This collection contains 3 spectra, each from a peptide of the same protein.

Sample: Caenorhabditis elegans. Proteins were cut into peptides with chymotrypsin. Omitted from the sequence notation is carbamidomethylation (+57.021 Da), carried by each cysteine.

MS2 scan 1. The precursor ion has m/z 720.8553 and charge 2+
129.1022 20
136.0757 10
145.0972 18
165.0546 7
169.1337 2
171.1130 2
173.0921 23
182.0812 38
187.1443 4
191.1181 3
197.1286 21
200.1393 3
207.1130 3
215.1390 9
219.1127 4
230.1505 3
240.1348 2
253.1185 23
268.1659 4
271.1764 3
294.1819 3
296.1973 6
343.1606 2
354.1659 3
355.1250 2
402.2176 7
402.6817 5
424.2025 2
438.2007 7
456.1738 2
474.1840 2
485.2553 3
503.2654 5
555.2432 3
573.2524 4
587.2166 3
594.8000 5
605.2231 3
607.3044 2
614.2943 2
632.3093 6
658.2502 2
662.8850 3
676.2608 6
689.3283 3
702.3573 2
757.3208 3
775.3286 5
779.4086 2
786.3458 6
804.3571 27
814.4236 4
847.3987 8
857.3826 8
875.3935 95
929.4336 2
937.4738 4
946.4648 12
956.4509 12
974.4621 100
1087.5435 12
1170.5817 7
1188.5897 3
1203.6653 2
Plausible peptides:
#1 KAAMTEGDAVITAY, 99%
Identified fragments:
136.0757,immonium Y
145.0972,int(TA-CO)
171.1130,int(AV)
173.0921,int(TA)
182.0812,y1
187.1443,int(IT-CO)
197.1286,int(IT-H2O)
200.1393,b2
215.1390,int(IT)
253.1185,y2
271.1764,b3
343.1606,int(GDAV)
354.1659,y3
402.2176,b4
402.6817,b8²⁺
438.2007,b9²⁺
485.2553,b5-H2O
503.2654,b5
594.8000,b12²⁺
614.2943,b6-H2O
632.3093,b6
689.3283,b7
786.3458,b8-H2O
804.3571,b8
847.3987,a9
857.3826,b9-H2O
875.3935,b9
946.4648,a10
956.4509,b10-H2O
974.4621,b10
1087.5435,b11
1170.5817,b12-H2O
1188.5897,b12

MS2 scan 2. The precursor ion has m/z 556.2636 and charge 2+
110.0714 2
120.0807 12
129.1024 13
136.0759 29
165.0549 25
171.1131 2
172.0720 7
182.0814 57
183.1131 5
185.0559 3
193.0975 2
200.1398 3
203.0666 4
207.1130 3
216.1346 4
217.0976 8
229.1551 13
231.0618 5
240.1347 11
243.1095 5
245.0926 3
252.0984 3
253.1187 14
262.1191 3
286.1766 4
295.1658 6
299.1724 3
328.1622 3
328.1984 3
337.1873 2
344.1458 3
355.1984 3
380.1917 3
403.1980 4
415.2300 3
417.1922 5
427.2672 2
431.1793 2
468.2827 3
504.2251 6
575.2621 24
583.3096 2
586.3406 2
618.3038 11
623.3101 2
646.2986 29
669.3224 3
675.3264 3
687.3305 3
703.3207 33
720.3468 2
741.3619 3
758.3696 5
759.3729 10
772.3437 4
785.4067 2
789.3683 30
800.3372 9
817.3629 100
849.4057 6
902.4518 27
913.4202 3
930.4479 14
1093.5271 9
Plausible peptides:
#1 RMESAAGNLY, 99%
Identified fragments:
136.0759,immonium Y
172.0720,int(GN)
182.0814,y1
243.1095,int(AGN)
295.1658,y2
417.1922,b3
504.2251,b4
575.2621,b5
618.3038,a6
646.2986,b6
675.3264,a7
703.3207,b7
789.3683,a8
800.3372,b8-NH3
817.3629,b8
902.4518,a9
913.4202,b9-NH3
930.4479,b9

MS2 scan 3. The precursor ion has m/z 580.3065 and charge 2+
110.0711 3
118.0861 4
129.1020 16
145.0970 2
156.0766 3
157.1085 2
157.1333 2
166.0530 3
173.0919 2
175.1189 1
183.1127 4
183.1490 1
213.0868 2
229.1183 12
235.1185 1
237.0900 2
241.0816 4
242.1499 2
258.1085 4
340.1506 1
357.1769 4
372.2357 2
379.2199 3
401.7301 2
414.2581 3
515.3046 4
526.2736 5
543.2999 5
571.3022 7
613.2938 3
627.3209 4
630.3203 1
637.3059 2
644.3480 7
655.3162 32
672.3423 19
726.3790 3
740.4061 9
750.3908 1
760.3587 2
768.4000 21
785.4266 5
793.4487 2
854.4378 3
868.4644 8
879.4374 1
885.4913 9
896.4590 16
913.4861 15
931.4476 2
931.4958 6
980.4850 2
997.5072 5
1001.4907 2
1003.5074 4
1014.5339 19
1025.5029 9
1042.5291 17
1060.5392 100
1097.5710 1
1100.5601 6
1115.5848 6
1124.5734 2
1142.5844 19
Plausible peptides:
#1 RTREEIQEV, 99%
Identified fragments:
118.0861,y1
229.1183,y2-H2O
357.1769,y3-H2O
414.2581,b3
515.3046,a4
526.2736,b4-NH3
543.2999,b4
571.3022,parent-H2O²⁺
644.3480,a5
655.3162,b5-NH3
672.3423,b5
768.4000,b6-NH3
785.4266,b6
885.4913,a7
896.4590,b7-NH3
913.4861,b7
1003.5074,y8
1014.5339,a8
1025.5029,b8-NH3
1042.5291,b8

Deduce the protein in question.
Probable pyruvate dehydrogenase E1 component subunit alpha, mitochondrial (pdha-1, P52899).

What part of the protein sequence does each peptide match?
RMESAAGNLY (67-76), KAAMTEGDAVITAY (99-112), RTREEIQEV (296-304).

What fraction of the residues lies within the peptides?
Sequence coverage is 8% (33 of 397 residues).